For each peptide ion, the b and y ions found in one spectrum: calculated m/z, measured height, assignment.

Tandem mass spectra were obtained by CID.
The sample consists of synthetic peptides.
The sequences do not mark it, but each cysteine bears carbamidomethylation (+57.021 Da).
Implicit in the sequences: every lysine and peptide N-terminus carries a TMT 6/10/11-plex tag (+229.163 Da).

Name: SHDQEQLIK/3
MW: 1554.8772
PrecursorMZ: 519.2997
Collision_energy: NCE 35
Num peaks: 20
245.1835 1 y(2) 2+
285.1477 2 b(3) 2+
349.1770 12 b(4) 2+
365.7549 2 y(4) 2+
376.2757 46 y(1)
413.6983 19 b(5) 2+
430.2762 1 y(5) 2+
454.2611 6 b(2)
477.7276 100 b(6) 2+
489.3598 65 y(2)
494.3055 1 y(6) 2+
534.2696 85 b(7) 2+
569.2881 10 b(3)
590.8116 13 b(8) 2+
602.4438 26 y(3)
697.3467 5 b(4)
730.5024 8 y(4)
826.3893 6 b(5)
859.5450 3 y(5)
954.4478 1 b(6)

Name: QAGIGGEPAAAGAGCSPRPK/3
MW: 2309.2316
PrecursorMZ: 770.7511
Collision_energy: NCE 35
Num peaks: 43
358.2288 17 b(1)
363.7448 4 y(4) 2+
376.2757 2 y(1)
407.2608 2 y(5) 2+
429.2659 11 b(2)
473.3285 13 y(2)
486.2874 18 b(3)
487.2762 6 y(6) 2+
515.7869 4 y(7) 2+
551.3055 2 y(8) 2+
579.8162 11 y(9) 2+
599.3714 28 b(4)
615.3347 11 y(10) 2+
629.4296 1 y(3)
650.8533 11 y(11) 2+
656.3929 11 b(5)
686.3718 3 y(12) 2+
713.4144 8 b(6)
726.4824 12 y(4)
734.8983 100 y(13) 2+
799.4196 3 y(14) 2+
813.5144 6 y(5)
827.9302 11 y(15) 2+
842.4570 53 b(7)
856.4410 47 y(16) 2+
912.9830 9 y(17) 2+
919.4625 9 b(18) 2+
941.4938 24 y(18) 2+
967.9888 4 b(19) 2+
973.5450 4 y(6)
977.0123 37 y(19) 2+
1010.5468 6 b(9)
1030.5665 11 y(7)
1081.5840 4 b(10)
1101.6036 5 y(8)
1152.6211 3 b(11)
1158.6251 13 y(9)
1209.6425 1 b(12)
1229.6622 7 y(10)
1280.6797 2 b(13)
1300.6993 4 y(11)
1337.7010 1 b(14)
1468.7892 7 y(13)

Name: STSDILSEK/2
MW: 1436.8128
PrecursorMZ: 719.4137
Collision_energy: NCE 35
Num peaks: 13
317.2022 7 b(1)
376.2757 26 y(1)
418.2499 5 b(2)
505.2820 15 b(3)
592.3503 33 y(3)
620.3089 100 b(4)
733.3929 23 b(5)
818.5185 73 y(5)
846.4770 25 b(6)
933.5090 16 b(7)
1020.5775 11 y(7)
1062.5516 16 b(8)
1121.6251 13 y(8)

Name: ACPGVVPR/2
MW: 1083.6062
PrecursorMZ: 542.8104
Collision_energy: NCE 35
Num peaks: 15
175.1190 10 y(1)
272.1717 33 y(2)
301.2073 23 b(1)
371.2401 8 y(3)
392.7104 1 y(7) 2+
461.2380 43 b(2)
470.3085 3 y(4)
527.3300 9 y(5)
558.2907 1 b(3)
615.3122 24 b(4)
624.3828 65 y(6)
714.3806 76 b(5)
784.4134 42 y(7)
813.4490 100 b(6)
910.5018 7 b(7)

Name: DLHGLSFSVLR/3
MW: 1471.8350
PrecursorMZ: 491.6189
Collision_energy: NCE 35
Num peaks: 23
175.1190 3 y(1)
288.2030 2 y(2)
298.1737 51 b(3) 2+
326.6844 100 b(4) 2+
345.1971 46 b(1)
383.2265 24 b(5) 2+
387.2714 5 y(3)
426.7425 28 b(6) 2+
458.2812 31 b(2)
474.3035 25 y(4)
500.2767 2 b(7) 2+
508.2878 6 y(9) 2+
543.7927 6 b(8) 2+
564.8298 22 y(10) 2+
593.3269 1 b(9) 2+
595.3401 14 b(3)
621.3719 31 y(5)
649.8690 3 b(10) 2+
652.3616 8 b(4)
708.4039 67 y(6)
765.4457 1 b(5)
821.4880 11 y(7)
878.5094 31 y(8)

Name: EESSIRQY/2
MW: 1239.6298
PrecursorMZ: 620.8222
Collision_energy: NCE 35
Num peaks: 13
310.1397 2 y(2)
359.2128 16 b(1)
466.2408 100 y(3)
488.2554 27 b(2)
530.2852 53 b(7) 2+
575.2874 14 b(3)
579.3250 6 y(4)
662.3195 30 b(4)
666.3569 6 y(5)
753.3890 33 y(6)
775.4035 31 b(5)
882.4316 20 y(7)
931.5046 5 b(6)

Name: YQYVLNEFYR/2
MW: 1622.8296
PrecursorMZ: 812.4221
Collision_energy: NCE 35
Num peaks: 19
338.1823 6 y(2)
364.6718 1 y(5) 2+
393.2336 47 b(1)
485.2507 66 y(3)
521.2921 57 b(2)
614.2933 13 y(4)
616.3090 1 y(9) 2+
684.3555 72 b(3)
728.3362 25 y(5)
783.4238 100 b(4)
841.4203 45 y(6)
896.5079 57 b(5)
940.4887 45 y(7)
1010.5508 38 b(6)
1103.5520 64 y(8)
1139.5934 94 b(7)
1231.6106 76 y(9)
1286.6619 37 b(8)
1449.7252 25 b(9)

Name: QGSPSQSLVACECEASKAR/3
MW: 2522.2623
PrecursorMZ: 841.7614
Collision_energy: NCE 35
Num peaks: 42
246.1561 1 y(2)
345.7266 1 y(4) 2+
358.2288 13 b(1)
381.2452 14 y(5) 2+
415.2502 10 b(2)
445.7665 2 y(6) 2+
502.2823 33 b(3)
525.7818 20 y(7) 2+
590.3031 6 y(8) 2+
599.3350 1 b(4)
603.4139 4 y(3)
670.3184 12 y(9) 2+
686.3671 9 b(5)
690.4460 9 y(4)
705.8370 24 y(10) 2+
755.3712 15 y(11) 2+
761.4831 15 y(5)
811.9132 36 y(12) 2+
814.4257 16 b(6)
855.4293 6 y(13) 2+
890.5257 7 y(6)
901.4577 21 b(7)
919.4586 4 y(14) 2+
962.9745 3 y(15) 2+
1011.5009 58 y(16) 2+
1014.5417 19 b(8)
1050.5564 14 y(7)
1055.0170 12 y(17) 2+
1083.5277 50 y(18) 2+
1113.6101 21 b(9)
1139.5641 18 b(17) 2+
1175.0826 39 b(18) 2+
1179.5990 13 y(8)
1184.6472 100 b(10)
1339.6296 18 y(9)
1344.6779 2 b(11)
1410.6667 24 y(10)
1473.7205 5 b(12)
1509.7351 9 y(11)
1622.8192 2 y(12)
1709.8512 2 y(13)
1762.7937 3 b(14)

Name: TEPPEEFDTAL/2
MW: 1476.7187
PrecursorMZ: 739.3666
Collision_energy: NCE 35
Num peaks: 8
460.2605 100 b(2)
695.3246 29 y(6)
783.4086 29 b(5)
912.4512 71 b(6)
1018.4728 71 y(9)
1059.5197 29 b(7)
1174.5465 14 b(8)
1275.5942 14 b(9)

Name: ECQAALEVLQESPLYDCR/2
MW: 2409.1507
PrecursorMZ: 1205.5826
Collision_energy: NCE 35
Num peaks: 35
335.1496 9 y(2)
359.2128 8 b(1)
450.1765 5 y(3)
519.2435 14 b(2)
613.2399 9 y(4)
647.3020 33 b(3)
690.3348 10 y(11) 2+
718.3391 42 b(4)
726.3239 6 y(5)
754.8561 1 y(12) 2+
789.3763 60 b(5)
823.3767 52 y(6)
846.9167 1 y(14) 2+
882.4352 3 y(15) 2+
902.4603 49 b(6)
910.4088 79 y(7)
946.4645 2 y(16) 2+
1026.4799 1 y(17) 2+
1031.5029 100 b(7)
1039.4513 28 y(8)
1130.5713 82 b(8)
1167.5099 38 y(9)
1243.6554 40 b(9)
1280.5940 61 y(10)
1371.7140 40 b(10)
1379.6624 44 y(11)
1500.7566 76 b(11)
1508.7050 46 y(12)
1587.7886 43 b(12)
1621.7891 32 y(13)
1692.8262 32 y(14)
1763.8633 23 y(15)
1797.9254 9 b(14)
1891.9219 7 y(16)
1960.9888 6 b(15)

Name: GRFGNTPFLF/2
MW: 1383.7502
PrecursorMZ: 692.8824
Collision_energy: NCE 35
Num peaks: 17
279.1703 4 y(2)
381.2164 3 b(5) 2+
426.2387 2 y(3)
431.7403 9 b(6) 2+
443.2928 3 b(2)
480.2667 10 b(7) 2+
523.2915 11 y(4)
553.8008 100 b(8) 2+
590.3612 2 b(3)
610.3429 70 b(9) 2+
624.3392 2 y(5)
647.3827 2 b(4)
761.4256 6 b(5)
862.4733 9 b(6)
942.4720 1 y(8)
1106.5945 14 b(8)
1219.6785 2 b(9)